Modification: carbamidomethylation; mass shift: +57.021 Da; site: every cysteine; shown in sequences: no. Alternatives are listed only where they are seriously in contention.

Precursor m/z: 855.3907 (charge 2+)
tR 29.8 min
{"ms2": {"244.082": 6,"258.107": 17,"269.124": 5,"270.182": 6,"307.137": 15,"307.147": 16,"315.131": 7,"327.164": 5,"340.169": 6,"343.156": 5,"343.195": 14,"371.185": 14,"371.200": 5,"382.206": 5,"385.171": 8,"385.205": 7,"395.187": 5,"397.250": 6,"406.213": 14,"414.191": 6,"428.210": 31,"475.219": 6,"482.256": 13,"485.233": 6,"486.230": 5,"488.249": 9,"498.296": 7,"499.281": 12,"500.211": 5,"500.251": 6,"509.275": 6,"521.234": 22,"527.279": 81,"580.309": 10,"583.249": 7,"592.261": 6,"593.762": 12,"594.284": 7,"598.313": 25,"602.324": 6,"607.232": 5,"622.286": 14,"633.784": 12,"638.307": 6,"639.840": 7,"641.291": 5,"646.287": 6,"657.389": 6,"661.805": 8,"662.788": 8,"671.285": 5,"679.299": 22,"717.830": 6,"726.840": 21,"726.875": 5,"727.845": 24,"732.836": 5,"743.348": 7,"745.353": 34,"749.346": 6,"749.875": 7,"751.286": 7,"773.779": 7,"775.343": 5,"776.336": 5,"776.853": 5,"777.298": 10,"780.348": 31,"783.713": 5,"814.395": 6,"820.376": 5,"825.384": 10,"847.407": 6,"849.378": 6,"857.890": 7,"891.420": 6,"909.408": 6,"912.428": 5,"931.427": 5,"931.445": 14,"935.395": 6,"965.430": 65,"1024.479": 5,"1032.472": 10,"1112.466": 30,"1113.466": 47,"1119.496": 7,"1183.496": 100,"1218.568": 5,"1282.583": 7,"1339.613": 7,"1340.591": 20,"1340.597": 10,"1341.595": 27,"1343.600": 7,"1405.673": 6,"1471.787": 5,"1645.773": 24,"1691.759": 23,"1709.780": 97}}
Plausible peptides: {"AADIGVAM(ox)GQTGTDVCK": "99%"}
Modified residues: oxidation on M8; Chemical formula: C68H116N20O27S2; Calculated mass: 1708.7760 Da; Precursor mass error: -5.4 ppm; Backbone bonds with an ion: 12 of 16; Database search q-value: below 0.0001; Taxon: Bos taurus; Precursor neutral mass: 1708.767 Da
Matched peaks: 307.147: y2 | 406.213: y3 | 521.234: y4 | 622.286: y5 | 679.299: y6 | 780.348: y7 | 965.430: y9 | 1112.466: y10 | 1183.496: y11 | 592.261: y11++ | 1282.583: y12 | 1339.613: y13 | 726.840: y14++ | 258.107: b3 | 371.185: b4 | 428.210: b5 | 527.279: b6 | 598.313: b7 | 745.353: b8 | 1119.496: y11-CH4SO | 583.249: y11-H2O++ | 1218.568: y12-CH4SO | 717.830: y14-H2O++ | 775.343: y15-H2O++ | 509.275: b6-H2O | 580.309: b7-H2O | 912.428: b10-H2O | 343.195: a4 | 499.281: a6 | 1709.780: p | 270.182: int(IGV) | 385.205: int(DIGV)

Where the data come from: The sample comes from Bos taurus. The study follows proteome changes across preimplantation development of bovine embryos produced in vivo in superovulated, inseminated donor cows. Pools of embryos at successive stages (8-12 cell, morula, compact morula, blastocyst in these runs) were compared by label-free spectral counting, with pairwise comparisons between consecutive stages. Experimental condition: strain: Holstein (donor dams); material: pooled embryos; setting: developed in vivo; time: 8-12 cell stage. Enzymatic digestion was performed using trypsin. These spectra were measured on timsTOF Pro.